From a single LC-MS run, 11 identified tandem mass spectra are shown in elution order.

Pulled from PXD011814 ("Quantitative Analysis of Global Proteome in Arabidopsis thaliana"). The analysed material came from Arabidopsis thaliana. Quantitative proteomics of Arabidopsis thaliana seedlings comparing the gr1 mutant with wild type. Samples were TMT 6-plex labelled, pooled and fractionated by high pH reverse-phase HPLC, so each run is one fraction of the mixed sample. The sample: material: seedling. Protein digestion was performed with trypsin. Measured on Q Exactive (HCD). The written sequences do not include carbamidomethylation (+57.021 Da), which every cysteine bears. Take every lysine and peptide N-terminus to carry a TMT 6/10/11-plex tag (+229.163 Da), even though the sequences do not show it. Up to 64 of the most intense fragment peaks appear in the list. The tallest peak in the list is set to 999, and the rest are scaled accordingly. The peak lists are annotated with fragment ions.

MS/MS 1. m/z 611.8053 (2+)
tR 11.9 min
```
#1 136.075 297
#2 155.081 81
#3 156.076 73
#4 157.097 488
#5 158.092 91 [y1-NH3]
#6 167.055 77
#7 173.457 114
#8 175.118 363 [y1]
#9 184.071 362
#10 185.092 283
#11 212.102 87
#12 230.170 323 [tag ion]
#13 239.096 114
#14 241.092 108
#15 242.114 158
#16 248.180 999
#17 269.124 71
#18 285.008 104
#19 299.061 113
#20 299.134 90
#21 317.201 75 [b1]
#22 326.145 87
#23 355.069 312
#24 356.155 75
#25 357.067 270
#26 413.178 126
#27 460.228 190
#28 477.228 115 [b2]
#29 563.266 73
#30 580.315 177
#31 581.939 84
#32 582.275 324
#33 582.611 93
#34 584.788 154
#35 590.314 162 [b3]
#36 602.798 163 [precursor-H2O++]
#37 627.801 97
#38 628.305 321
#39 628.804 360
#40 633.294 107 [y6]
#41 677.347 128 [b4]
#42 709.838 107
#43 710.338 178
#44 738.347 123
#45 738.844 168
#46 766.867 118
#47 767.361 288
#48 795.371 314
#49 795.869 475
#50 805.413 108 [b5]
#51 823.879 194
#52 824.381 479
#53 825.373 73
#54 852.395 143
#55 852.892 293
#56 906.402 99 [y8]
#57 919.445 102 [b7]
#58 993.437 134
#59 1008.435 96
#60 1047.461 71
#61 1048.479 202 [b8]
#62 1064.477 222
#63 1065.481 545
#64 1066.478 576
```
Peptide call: SCLSQGGER, probability 90%
Elemental formula: C45[13C]4H84N15[15N]O18S | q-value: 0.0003

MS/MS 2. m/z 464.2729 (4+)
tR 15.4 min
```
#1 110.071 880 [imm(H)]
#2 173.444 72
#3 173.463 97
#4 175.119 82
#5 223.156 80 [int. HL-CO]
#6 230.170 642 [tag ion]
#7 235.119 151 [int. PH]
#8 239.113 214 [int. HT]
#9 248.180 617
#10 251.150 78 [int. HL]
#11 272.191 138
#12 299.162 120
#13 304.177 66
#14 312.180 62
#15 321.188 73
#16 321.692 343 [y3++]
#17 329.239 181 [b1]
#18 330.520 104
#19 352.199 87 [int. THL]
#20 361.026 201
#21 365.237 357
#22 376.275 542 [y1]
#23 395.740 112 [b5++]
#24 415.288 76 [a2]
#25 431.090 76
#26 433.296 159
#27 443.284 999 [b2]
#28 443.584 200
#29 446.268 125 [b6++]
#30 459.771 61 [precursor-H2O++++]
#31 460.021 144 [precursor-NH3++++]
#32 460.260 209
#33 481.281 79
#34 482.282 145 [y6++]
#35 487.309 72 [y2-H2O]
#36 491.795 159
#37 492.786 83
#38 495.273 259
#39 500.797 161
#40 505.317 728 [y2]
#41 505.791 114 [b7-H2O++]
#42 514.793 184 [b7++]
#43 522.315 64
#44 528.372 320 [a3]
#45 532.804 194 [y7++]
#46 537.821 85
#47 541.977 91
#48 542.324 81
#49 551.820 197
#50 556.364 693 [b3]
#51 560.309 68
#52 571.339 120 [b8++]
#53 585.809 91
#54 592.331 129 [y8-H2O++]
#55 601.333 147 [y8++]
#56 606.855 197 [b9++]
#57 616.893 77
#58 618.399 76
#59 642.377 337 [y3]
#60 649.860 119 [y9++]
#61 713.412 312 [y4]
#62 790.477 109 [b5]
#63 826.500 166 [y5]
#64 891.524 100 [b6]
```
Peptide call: VNIPHTHLAHEK, probability 99%
Elemental formula: C78[13C]8H138N22[15N]2O21 | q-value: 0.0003

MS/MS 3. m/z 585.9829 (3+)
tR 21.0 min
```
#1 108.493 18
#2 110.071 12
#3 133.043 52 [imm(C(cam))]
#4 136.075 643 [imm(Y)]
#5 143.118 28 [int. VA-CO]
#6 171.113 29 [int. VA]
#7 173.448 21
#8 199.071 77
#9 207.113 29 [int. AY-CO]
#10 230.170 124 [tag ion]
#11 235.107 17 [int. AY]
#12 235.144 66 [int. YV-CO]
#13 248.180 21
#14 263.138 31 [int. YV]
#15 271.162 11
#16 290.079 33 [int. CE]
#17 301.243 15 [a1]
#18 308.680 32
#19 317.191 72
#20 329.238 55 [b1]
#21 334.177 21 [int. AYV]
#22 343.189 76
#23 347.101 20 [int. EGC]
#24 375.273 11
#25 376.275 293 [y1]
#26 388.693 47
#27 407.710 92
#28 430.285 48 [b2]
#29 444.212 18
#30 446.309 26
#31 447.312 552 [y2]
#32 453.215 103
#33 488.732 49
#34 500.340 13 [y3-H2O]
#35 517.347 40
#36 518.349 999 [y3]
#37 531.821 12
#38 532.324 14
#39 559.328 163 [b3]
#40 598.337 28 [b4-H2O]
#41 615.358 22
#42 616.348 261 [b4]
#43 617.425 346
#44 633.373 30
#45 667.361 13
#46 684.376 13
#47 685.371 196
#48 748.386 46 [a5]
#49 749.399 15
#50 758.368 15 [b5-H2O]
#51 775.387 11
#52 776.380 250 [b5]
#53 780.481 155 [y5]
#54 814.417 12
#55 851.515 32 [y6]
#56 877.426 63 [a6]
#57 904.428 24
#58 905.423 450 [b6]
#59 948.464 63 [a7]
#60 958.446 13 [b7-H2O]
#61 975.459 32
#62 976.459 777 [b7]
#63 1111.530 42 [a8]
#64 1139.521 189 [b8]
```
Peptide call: VTEGCEAYVAAK, probability 99%
Elemental formula: C71[13C]8H128N16[15N]2O24S | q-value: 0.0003

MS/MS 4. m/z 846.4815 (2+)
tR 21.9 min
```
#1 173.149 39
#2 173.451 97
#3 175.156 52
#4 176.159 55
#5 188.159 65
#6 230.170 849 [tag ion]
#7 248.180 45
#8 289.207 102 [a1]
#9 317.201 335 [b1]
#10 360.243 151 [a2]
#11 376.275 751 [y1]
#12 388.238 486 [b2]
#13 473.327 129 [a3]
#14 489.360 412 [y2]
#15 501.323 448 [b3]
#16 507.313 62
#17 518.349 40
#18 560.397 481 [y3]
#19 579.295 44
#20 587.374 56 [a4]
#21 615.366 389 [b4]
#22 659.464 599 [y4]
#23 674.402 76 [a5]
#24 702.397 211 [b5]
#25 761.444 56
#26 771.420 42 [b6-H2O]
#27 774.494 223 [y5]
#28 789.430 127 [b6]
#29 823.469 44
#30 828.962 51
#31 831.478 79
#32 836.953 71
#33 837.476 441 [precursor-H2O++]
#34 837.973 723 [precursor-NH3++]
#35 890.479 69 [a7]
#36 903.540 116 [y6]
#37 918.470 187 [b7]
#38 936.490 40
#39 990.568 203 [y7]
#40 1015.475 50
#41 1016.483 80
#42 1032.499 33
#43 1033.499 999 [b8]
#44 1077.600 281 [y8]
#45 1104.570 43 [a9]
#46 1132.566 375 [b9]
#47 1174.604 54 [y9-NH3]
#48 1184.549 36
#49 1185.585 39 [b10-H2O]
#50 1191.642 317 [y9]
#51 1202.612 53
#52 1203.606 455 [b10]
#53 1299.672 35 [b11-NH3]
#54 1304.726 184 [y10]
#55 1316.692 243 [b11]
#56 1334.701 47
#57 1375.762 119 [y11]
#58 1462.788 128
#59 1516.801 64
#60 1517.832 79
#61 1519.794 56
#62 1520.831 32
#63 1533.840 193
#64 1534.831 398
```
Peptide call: SALNSSEDVALK, probability 99%
Elemental formula: C67[13C]8H128N16[15N]2O25 | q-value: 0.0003

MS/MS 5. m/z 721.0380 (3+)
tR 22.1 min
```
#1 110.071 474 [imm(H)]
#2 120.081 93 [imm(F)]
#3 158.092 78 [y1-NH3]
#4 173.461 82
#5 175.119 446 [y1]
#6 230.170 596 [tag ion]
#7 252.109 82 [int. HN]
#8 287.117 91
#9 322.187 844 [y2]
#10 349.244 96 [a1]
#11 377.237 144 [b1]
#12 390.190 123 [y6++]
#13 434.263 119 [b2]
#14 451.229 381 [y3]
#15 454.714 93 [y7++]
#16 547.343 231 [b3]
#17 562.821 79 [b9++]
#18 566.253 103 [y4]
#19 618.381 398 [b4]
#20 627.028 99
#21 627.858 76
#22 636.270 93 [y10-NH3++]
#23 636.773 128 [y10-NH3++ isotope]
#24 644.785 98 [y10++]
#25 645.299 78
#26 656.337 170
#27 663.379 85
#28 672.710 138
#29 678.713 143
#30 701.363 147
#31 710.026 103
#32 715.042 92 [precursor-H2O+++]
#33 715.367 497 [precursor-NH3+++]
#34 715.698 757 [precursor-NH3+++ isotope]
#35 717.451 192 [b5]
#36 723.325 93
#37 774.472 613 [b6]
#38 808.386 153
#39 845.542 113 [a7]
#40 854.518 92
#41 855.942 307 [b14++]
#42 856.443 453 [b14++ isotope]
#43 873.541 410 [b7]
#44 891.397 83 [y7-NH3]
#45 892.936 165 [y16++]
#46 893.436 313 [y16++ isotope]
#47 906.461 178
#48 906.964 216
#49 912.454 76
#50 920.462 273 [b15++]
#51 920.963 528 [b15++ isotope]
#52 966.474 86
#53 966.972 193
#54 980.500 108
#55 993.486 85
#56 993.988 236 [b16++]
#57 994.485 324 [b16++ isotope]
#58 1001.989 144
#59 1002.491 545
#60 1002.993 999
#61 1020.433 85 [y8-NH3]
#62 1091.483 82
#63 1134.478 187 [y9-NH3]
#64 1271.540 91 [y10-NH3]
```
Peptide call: FGLAVGVHNEEGRDEFR, probability 99%
Elemental formula: C92[13C]4H146N27[15N]O29 | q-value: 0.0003

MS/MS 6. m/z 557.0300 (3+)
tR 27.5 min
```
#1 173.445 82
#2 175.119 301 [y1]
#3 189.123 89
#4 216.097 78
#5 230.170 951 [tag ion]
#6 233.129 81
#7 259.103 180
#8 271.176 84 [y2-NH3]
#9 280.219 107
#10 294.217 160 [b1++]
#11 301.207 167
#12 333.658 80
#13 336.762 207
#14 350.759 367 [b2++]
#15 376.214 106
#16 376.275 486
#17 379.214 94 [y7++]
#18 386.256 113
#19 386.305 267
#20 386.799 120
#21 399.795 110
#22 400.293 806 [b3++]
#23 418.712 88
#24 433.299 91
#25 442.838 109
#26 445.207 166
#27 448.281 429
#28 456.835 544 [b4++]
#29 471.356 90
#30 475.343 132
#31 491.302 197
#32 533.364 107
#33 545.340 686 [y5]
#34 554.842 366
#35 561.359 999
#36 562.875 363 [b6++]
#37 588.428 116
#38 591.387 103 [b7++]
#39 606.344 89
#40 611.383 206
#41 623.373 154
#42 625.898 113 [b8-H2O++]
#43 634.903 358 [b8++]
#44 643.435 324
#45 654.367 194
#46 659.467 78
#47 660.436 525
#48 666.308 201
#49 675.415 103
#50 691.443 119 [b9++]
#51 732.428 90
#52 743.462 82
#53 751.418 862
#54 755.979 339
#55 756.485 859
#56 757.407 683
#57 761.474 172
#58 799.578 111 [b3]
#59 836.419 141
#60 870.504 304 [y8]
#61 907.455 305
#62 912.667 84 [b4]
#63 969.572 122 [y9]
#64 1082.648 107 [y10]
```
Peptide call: KLVLPDGSILR, probability 99%
Elemental formula: C71[13C]8H139N17[15N]2O19 | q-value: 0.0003
Probable co-eluting peptide: AFLVTNQLKPYDK (4+, m/z 556.84): y1 376.275, y2 491.302, b3 561.359, y3 654.367, y4 751.418, b5 761.474

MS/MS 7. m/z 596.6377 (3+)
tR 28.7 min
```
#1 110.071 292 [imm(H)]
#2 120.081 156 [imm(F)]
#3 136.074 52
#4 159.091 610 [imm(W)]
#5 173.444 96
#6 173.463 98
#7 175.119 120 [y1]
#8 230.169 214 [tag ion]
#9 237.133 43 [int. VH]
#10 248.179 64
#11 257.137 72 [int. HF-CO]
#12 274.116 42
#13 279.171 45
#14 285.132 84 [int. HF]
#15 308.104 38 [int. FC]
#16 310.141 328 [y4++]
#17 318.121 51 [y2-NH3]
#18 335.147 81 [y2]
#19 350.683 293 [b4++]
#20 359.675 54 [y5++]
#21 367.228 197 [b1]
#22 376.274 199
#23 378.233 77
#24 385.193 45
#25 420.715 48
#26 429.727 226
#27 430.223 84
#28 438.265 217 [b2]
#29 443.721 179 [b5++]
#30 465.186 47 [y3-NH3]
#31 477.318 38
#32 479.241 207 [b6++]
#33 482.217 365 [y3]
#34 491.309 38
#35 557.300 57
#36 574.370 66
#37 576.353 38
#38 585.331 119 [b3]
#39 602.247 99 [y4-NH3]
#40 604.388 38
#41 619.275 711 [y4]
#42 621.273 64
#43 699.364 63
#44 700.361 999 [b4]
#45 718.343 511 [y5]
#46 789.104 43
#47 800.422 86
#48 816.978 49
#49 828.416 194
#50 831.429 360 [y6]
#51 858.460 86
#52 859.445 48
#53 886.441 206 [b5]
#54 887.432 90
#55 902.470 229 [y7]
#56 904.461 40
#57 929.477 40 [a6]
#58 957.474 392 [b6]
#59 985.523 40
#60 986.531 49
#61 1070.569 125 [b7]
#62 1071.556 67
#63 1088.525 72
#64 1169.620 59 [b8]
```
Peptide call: HAFDWALVHFCR, probability 99%
Elemental formula: C81[13C]4H119N22[15N]O18S | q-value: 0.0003

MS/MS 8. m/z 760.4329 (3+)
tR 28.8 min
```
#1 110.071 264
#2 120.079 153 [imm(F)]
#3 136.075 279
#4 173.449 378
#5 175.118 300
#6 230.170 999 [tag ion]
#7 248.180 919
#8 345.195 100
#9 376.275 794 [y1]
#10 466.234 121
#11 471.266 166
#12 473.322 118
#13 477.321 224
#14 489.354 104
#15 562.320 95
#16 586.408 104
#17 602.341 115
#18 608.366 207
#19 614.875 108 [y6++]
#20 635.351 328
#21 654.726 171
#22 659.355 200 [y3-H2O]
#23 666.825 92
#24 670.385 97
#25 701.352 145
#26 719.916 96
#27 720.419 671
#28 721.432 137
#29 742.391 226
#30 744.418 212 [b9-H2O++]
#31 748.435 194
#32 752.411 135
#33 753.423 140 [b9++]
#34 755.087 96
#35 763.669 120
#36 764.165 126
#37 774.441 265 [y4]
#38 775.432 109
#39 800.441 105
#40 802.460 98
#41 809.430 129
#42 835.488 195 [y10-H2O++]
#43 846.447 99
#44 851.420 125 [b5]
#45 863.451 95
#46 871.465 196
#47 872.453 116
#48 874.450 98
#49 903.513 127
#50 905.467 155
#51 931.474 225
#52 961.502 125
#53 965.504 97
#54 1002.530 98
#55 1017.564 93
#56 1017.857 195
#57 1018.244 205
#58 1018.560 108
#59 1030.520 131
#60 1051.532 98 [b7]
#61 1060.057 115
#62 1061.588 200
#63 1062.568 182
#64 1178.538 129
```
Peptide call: QSFMQLSPKPWDK, probability 90%
Elemental formula: C97[13C]12H170N21[15N]3O26S | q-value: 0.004

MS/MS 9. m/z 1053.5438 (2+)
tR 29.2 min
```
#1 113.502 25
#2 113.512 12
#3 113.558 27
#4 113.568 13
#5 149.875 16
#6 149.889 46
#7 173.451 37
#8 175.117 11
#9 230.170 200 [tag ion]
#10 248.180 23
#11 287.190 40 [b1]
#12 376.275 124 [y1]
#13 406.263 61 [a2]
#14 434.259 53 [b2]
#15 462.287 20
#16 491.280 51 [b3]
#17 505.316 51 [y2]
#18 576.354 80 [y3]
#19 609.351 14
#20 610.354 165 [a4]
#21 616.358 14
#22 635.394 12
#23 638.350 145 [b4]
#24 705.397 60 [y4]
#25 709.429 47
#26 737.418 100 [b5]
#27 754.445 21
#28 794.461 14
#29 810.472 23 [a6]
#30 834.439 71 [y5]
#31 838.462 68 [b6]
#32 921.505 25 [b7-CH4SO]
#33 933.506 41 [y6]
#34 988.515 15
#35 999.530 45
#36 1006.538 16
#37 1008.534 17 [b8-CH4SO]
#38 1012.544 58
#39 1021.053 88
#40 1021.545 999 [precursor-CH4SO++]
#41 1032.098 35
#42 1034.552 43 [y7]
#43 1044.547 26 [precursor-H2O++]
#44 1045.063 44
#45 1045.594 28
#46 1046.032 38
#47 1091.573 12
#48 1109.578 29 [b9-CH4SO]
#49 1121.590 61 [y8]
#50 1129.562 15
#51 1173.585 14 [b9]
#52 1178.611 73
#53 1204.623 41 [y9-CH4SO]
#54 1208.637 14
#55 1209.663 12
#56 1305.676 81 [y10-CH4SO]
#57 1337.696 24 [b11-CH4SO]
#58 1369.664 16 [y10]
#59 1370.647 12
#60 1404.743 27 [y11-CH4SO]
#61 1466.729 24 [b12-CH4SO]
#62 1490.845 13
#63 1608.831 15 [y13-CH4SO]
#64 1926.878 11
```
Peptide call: GFGFVTM[Oxidation]STVEEAEK, probability 99%
Elemental formula: C88[13C]8H150N18[15N]2O30S | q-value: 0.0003

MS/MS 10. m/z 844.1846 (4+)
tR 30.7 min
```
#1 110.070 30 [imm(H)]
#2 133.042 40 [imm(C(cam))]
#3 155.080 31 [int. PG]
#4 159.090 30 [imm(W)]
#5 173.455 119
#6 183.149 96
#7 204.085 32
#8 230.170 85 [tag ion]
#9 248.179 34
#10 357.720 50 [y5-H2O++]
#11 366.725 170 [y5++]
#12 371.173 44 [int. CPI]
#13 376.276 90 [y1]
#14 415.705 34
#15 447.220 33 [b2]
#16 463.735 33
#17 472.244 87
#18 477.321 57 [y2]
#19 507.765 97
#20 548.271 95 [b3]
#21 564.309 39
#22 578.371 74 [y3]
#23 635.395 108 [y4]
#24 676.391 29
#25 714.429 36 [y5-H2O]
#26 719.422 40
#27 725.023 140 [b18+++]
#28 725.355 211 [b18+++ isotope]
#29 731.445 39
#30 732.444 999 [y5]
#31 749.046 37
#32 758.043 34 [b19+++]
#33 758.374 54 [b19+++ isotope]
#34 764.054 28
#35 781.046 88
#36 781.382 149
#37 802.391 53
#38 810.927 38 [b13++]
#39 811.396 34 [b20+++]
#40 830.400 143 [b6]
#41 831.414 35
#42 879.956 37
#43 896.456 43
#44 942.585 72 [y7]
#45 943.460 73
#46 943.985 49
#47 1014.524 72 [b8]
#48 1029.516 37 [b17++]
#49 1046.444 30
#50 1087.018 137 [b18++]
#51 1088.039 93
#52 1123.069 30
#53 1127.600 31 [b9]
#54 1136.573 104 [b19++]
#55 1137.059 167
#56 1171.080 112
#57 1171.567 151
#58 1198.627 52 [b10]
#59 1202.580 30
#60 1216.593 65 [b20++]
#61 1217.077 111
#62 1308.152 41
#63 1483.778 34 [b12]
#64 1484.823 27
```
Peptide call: GCTPGQLALAWVHHQGDDVCPIPGTTK, probability 99%
Elemental formula: C142[13C]8H235N39[15N]2O43S2 | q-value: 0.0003

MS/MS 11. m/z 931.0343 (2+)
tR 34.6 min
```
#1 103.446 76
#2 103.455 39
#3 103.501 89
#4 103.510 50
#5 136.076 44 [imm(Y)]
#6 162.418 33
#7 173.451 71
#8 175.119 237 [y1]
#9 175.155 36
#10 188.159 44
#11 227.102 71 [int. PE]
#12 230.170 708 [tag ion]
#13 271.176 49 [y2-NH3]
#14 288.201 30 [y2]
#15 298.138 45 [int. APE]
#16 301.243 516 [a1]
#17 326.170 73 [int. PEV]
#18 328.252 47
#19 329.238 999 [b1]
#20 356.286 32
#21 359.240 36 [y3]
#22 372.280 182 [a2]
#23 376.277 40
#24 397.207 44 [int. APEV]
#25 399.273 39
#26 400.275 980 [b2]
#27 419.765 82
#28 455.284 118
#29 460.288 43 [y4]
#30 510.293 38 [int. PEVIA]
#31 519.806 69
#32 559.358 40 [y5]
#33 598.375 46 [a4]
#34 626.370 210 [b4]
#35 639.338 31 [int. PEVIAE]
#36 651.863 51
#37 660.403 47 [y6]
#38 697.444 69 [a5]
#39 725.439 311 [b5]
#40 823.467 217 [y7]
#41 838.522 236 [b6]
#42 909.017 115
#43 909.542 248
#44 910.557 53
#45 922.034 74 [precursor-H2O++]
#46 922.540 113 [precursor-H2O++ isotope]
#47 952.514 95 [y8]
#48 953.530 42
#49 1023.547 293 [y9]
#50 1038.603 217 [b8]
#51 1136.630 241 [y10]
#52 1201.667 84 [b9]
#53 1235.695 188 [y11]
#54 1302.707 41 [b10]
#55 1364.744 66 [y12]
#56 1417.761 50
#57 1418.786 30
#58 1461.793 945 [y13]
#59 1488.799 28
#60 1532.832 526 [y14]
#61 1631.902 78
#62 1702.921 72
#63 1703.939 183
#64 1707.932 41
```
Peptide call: VAPEVIAEYTVTALR, probability 99%
Elemental formula: C82[13C]4H142N19[15N]O25 | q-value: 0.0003 | From protein: Fructose-bisphosphate aldolase 5, cytosolic (FBA5, O65581) | Protein positions: 238-252